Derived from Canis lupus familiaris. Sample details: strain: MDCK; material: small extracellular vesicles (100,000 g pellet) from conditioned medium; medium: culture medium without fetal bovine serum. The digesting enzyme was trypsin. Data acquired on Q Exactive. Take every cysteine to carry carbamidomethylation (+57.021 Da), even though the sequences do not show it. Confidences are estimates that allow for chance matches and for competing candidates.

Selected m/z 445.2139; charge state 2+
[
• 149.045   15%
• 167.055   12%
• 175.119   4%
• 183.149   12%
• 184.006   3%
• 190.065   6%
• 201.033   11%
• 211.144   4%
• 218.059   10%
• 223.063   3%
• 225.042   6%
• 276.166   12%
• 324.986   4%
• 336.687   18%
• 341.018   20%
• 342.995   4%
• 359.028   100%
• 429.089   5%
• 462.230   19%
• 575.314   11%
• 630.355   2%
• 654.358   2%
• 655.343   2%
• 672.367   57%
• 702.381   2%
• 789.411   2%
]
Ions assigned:
y1 175.119
int PL-CO 183.149
a2 190.065
int PL 211.144
b2 218.059
y2 276.166
y6^2 336.687
y4 462.230
y5 575.314
y6-H2O 654.358
y6-NH3 655.343
y6 672.367
Best hit: GCPLGETR
Probability: 0.99
Calculated mass: 888.4124 Da
From protein: Insulin-like growth factor-binding protein 7 (IGFBP7, A0A8I3P1V2)
Neutral mass: 888.413 Da
Stretches of unproven order: G1-C2, G5-E6